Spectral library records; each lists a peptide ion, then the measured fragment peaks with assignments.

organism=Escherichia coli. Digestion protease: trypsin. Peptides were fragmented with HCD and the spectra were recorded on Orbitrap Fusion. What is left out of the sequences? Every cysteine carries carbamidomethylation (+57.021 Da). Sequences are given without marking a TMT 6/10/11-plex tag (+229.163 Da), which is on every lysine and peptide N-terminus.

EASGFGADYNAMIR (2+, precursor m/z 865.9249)
120.081 <4> = immonium F
136.075 <17> = immonium Y
156.113 <4>
158.092 <8> = y(1)-NH3
175.119 <42> = y(1)
176.166 <10>
181.609 <24>
188.166 <8>
217.081 <10>
217.136 <6>
230.176 <53>
244.092 <4> = int. GAD
245.076 <13>
271.176 <10> = y(2)-NH3
278.113 <4> = int. YN
288.203 <6> = y(2)
303.177 <7>
331.224 <28> = a(1)
338.182 <5>
346.106 <7>
349.150 <8> = int. YNA
359.218 <47> = b(1)
389.702 <6>
393.140 <4> = int. DYN
402.216 <6> = y(3)-NH3
402.261 <8> = a(2)
419.243 <5> = y(3)
425.221 <5>
430.255 <23> = b(2)
433.138 <7>
489.293 <6> = a(3)
490.280 <7> = y(4)
517.287 <16> = b(3)
564.267 <5>
574.308 <16> = b(4)
587.296 <7> = y(5)-NH3
656.806 <16>
693.381 <11> = a(5)
721.376 <16> = b(5)
725.339 <8>
767.385 <82> = y(6)
778.398 <17> = b(6)
849.435 <11> = b(7)
854.380 <10>
856.920 <9> = parent-H2O^2
882.411 <4> = y(7)
953.449 <6> = y(8)
964.461 <67> = b(8)
983.422 <10>
1010.470 <11> = y(9)
1114.462 <15>
1127.523 <10> = b(9)
1157.536 <8> = y(10)
1185.499 <25>
1214.558 <16> = y(11)
1241.566 <12> = b(10)
1301.591 <22> = y(12)
1312.603 <13> = b(11)
1355.604 <9> = y(13)-NH3
1372.627 <32> = y(13)
1443.643 <7> = b(12)
1501.669 <11>
1555.681 <14>
1572.705 <100>
Certainty: near certain, 99%

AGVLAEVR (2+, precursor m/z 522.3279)
112.087 <1> = immonium R-NH3
115.087 <1>
116.071 <1>
142.097 <3>
158.092 <7> = y(1)-NH3
175.119 <29> = y(1)
176.166 <2>
188.166 <2>
201.087 <2> = int. AE
201.123 <1>
230.177 <16>
239.150 <1>
257.161 <9> = y(2)-NH3
271.177 <1>
273.219 <5>
274.178 <1>
274.187 <67> = y(2)
285.698 <1>
299.172 <1>
301.214 <7>
314.171 <1> = int. LAE
321.216 <3>
341.219 <1> = int. GVLA
358.235 <7>
368.193 <2>
376.282 <1>
384.261 <2>
403.230 <1> = y(3)
412.256 <1>
429.309 <7>
457.241 <1> = y(4)-NH3
457.304 <21>
474.268 <2> = y(4)
501.317 <1>
513.323 <3> = parent-H2O^2
542.393 <2>
570.328 <1> = y(5)-NH3
570.388 <30>
572.331 <2>
578.342 <1>
587.352 <4> = y(5)
612.336 <1>
613.430 <3>
641.425 <34> = b(5)
686.420 <2> = y(6)
711.404 <1>
742.473 <12>
743.441 <11> = y(7)
770.467 <60> = b(6)
814.478 <10>
841.539 <2> = a(7)
850.478 <1>
867.505 <1>
868.489 <8>
869.536 <5> = b(7)
885.514 <100>
887.546 <2>
913.510 <2>
Certainty: near certain, 99%

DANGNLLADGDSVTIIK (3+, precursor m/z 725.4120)
150.058 <3>
159.112 <4>
173.055 <3> = int. DG
181.611 <7>
185.128 <4> = int. LA
187.071 <5> = int. AD
187.144 <7>
201.123 <4> = int. VT
203.066 <3> = int. DS
230.176 <19>
248.186 <3>
260.087 <4> = int. GDS
270.144 <5>
288.082 <5> = int. DGD
342.172 <4>
342.663 <4>
345.203 <5> = b(1)
351.177 <11>
357.103 <6>
359.119 <7> = int. ADGD
375.114 <5> = int. DGDS
376.281 <59> = y(1)
385.209 <3>
393.721 <3>
407.719 <29>
415.218 <5>
416.240 <5> = b(2)
428.140 <5>
441.750 <3>
443.729 <8>
446.151 <3>
455.748 <3>
459.245 <4>
464.261 <10>
479.749 <3>
489.365 <100> = y(2)
499.779 <3>
530.282 <13> = b(3)
587.304 <9> = b(4)
601.320 <5>
602.449 <27> = y(3)
673.352 <5> = a(5)
701.346 <70> = b(5)
703.496 <62> = y(4)
716.346 <22>
786.436 <13> = a(6)
797.405 <4> = b(6)-NH3
802.565 <9> = y(5)
814.430 <68> = b(6)
829.430 <3>
886.451 <8>
889.596 <6> = y(6)
910.488 <4> = b(7)-NH3
927.514 <37> = b(7)
957.487 <5>
998.550 <17> = b(8)
1028.524 <3>
1113.577 <11> = b(9)
1176.670 <4> = y(9)
1247.709 <4> = y(10)
1285.625 <5> = b(11)
1286.628 <8> = b(11) iso1
1354.648 <5> = b(12)-H2O
1355.649 <8> = b(12)-NH3
Certainty: near certain, 99%

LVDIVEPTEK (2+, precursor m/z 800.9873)
120.081 <8>
148.774 <9>
148.779 <9>
148.784 <17>
148.789 <17>
148.793 <22>
148.798 <50>
148.803 <44>
148.808 <18>
148.813 <20>
148.818 <15>
148.822 <10>
148.827 <8>
175.119 <11>
176.166 <13>
181.606 <15>
188.166 <8>
230.176 <98>
287.198 <20>
315.265 <10> = a(1)
343.260 <12> = b(1)
372.250 <10>
372.287 <19>
376.282 <59> = y(1)
400.282 <47>
471.356 <10>
475.350 <18>
499.350 <32>
511.348 <10>
517.361 <9>
557.356 <37> = b(3)
570.351 <8>
614.377 <100>
636.432 <9>
636.934 <32>
670.440 <11> = b(4)
685.414 <11> = y(4)-H2O
703.425 <30> = y(4)
743.420 <10>
758.481 <16>
769.508 <10> = b(5)
791.984 <11> = parent-H2O^2
815.503 <18>
829.456 <7>
832.468 <8> = y(5)
843.483 <14>
857.571 <10>
858.575 <15>
898.550 <14> = b(6)
916.551 <11>
931.537 <7> = y(6)
987.588 <60>
1090.508 <9>
1098.619 <9>
1102.615 <29>
1114.729 <8>
1126.612 <9>
1201.684 <8>
1225.685 <12> = b(9)
1258.714 <7> = y(9)
1371.795 <7>
1424.823 <10>
1442.833 <77>
1534.760 <7>
Certainty: near certain, 99%

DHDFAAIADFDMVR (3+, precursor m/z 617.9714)
110.071 <2> = immonium H
120.081 <17> = immonium F
136.075 <4>
157.133 <4> = int. AI-CO
159.091 <2>
175.119 <12> = y(1)
176.166 <2>
181.608 <11>
185.128 <2> = int. AI
227.637 <8>
230.176 <13>
235.107 <3> = int. DF-CO
241.634 <12> = b(2)^2
248.187 <2>
257.160 <2> = y(2)-NH3
263.102 <3> = int. DF
263.155 <7>
274.187 <2> = y(2)
299.148 <49> = b(3)^2
345.203 <5> = b(1)
349.679 <6>
358.684 <28>
372.682 <43> = b(4)^2
376.281 <8>
378.129 <4> = int. DFD
394.203 <3>
399.195 <3> = b(5)-H2O^2
401.286 <2>
405.227 <14> = y(3)
408.200 <36> = b(5)^2
433.303 <2>
443.719 <8> = b(6)^2
449.166 <2> = int. ADFD
451.776 <2>
482.262 <6> = b(2)
494.321 <4>
508.319 <4>
520.254 <4> = y(4)
536.829 <11>
545.282 <4>
589.311 <100>
597.288 <23> = b(3)
604.364 <15>
613.351 <2>
667.322 <15> = y(5)
744.357 <6> = b(4)
744.422 <2>
782.349 <10> = y(6)
815.394 <6> = b(5)
835.408 <4>
847.436 <3>
847.943 <4>
853.385 <20> = y(7)
858.435 <2> = a(6)
886.430 <8> = b(6)
914.518 <2>
966.469 <7> = y(8)
1037.507 <5> = y(9)
1038.510 <6> = y(9) iso1
1049.586 <5>
1077.561 <3>
1108.542 <2> = y(10)
1109.546 <3>
1155.632 <3>
Certainty: near certain, 99%